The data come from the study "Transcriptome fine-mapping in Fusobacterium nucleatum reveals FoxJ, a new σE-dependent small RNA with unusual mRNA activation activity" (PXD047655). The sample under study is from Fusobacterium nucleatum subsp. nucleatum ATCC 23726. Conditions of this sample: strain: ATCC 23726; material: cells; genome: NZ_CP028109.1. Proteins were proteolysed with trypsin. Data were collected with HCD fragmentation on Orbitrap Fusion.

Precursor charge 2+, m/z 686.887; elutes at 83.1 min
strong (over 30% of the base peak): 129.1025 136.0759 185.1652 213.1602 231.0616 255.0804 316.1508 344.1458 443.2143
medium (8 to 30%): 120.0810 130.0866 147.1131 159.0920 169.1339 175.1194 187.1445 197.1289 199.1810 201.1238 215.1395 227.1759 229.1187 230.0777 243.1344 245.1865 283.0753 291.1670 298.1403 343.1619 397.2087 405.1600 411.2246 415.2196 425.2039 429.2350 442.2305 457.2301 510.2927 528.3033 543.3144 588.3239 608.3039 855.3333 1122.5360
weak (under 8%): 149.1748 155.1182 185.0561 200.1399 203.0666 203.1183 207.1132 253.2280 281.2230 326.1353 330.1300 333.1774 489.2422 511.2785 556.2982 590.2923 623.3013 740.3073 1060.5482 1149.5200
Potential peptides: {"KIAPFC(cam)IPIGEK": "very likely"}
Modified residues: carbamidomethylation on C6; Chemical formula: C64H105N15O16S; Calculated mass: 1371.7584 Da; Neutral mass: 1371.759 Da
Ions assigned:
* 120.08 = imm F
* 129.10 = y1-H2O
* 130.09 = y1-NH3
* 147.11 = y1
* 316.15 = y3-NH3
* 333.18 = y3
* 429.24 = y4-NH3
* 543.31 = y5
* 1060.55 = y9